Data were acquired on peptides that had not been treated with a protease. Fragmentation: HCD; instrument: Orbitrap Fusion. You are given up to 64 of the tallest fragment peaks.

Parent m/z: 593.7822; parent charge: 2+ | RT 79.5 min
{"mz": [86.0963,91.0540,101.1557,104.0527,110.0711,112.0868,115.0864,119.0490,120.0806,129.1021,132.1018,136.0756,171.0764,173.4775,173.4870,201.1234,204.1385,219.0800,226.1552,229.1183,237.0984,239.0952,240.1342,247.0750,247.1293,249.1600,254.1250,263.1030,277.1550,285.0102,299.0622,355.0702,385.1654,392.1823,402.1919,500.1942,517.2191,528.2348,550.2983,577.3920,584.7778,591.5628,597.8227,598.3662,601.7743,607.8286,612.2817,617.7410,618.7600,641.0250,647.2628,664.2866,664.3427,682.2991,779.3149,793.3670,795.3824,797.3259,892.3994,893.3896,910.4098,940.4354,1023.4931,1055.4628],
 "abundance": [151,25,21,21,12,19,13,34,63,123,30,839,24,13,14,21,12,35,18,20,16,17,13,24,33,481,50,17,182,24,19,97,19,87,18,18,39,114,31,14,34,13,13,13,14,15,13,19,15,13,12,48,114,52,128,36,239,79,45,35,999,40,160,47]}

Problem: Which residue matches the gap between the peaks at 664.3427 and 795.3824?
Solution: Measured gap 131.0397 versus residue mass 131.0405: a match to methionine (M).

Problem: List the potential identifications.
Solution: YLDMNRFDL [confident]

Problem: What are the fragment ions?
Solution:
  86.10 imm(L/I)
  104.05 imm(M)
  112.09 imm(R-NH3)
  120.08 imm(F)
  132.10 y1+
  136.08 imm(Y)
  219.08 internal DM-CO
  229.12 y2-H2O+
  247.08 internal DM
  247.13 y2+
  249.16 a2+
  263.10 internal FD
  277.16 b2+
  392.18 b3+
  402.19 internal MNR
  517.22 internal DMNR
  528.23 b8++
  550.30 y4+
  584.78 precursor-H2O++
  664.34 y5+
  793.37 b6+
  795.38 y6+
  892.40 y7-H2O+
  893.39 y7-NH3+
  910.41 y7+
  940.44 b7+
  1023.49 y8+
  1055.46 b8+

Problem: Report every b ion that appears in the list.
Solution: b2, b3, b6, b7 and b8.